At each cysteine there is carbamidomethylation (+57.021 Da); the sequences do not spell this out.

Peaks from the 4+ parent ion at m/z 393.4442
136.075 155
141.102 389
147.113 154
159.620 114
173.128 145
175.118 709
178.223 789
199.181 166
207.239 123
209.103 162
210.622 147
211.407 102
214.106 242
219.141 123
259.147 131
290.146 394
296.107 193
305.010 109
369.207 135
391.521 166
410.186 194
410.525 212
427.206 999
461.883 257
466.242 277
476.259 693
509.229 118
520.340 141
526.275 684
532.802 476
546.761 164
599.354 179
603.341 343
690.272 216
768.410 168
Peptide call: LQTHCYK(gg)VHDR (0.99)
Modified residues: a diglycine remnant of ubiquitin on K7
Precursor error: +0.4 ppm
Matched intensity: 41%
Bond coverage: 7 of 10
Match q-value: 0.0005
Organism: Homo sapiens
Residues the ladder does not order: L1-T3, H4-C5
Assigned peaks:
136.075 155 Imm-Y
141.102 389 unknown
147.113 154 unknown
159.620 114 unknown
173.128 145 unknown
175.118 709 y1
178.223 789 unknown
199.181 166 unknown
207.239 123 unknown
209.103 162 unknown
210.622 147 unknown
211.407 102 unknown
214.106 242 y3²⁺
219.141 123 unknown
259.147 131 unknown
290.146 394 y2
296.107 193 unknown
305.010 109 unknown
369.207 135 unknown
391.521 166 unknown
410.186 194 y8³⁺
410.525 212 y8³⁺ 13C
427.206 999 y3
461.883 257 unknown
466.242 277 y6²⁺
476.259 693 unknown
509.229 118 unknown
520.340 141 unknown
526.275 684 y4
532.802 476 unknown
546.761 164 unknown
599.354 179 unknown
603.341 343 unknown
690.272 216 unknown
768.410 168 y5

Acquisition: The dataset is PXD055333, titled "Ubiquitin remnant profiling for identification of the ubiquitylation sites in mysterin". Sampled organism(s): Homo sapiens. The sample was digested using trypsin. Tandem mass spectra were obtained on Orbitrap Fusion Lumos by means of HCD fragmentation.